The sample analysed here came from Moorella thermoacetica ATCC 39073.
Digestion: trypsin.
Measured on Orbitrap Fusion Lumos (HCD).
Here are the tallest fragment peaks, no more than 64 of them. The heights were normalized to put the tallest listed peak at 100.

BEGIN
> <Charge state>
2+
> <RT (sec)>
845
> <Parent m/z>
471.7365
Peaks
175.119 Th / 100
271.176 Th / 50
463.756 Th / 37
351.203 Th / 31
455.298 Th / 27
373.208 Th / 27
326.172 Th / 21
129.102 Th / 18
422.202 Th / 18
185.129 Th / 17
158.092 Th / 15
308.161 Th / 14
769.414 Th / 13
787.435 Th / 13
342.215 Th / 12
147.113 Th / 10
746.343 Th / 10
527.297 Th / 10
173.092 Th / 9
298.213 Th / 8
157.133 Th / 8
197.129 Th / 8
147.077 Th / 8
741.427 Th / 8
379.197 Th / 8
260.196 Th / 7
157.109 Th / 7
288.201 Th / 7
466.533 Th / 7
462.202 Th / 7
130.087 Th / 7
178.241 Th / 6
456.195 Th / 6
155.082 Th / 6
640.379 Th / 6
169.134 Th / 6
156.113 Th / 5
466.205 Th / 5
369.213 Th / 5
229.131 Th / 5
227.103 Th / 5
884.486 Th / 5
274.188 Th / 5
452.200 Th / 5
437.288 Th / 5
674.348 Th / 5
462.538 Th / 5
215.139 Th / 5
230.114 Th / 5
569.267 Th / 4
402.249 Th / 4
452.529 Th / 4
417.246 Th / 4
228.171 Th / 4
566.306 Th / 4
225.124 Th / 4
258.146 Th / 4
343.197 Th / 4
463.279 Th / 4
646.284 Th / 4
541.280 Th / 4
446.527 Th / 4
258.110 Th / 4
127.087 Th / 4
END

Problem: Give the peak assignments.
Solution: 175.119 -> y1 | 274.188 -> y2 | 746.343 -> y7 | 422.202 -> y8^2 | 197.129 -> b2 | 157.109 -> y1-18 | 158.092 -> y1-17 | 169.134 -> a2

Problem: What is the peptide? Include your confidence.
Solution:
1) VPGDNGEVR [95%]

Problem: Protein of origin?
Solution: RND related barrel-sandwich hybrid domain-containing protein (Moth_0857, Q2RK65), residues 208 to 216 (not unique: other genes encoding it, 1).

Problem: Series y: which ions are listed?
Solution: y1, y2, y7 and y8.

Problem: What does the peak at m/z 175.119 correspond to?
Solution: Assignment for m/z 175.119: y1, i.e. the last residue (R), charge 1+.

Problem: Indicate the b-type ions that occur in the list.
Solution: b2.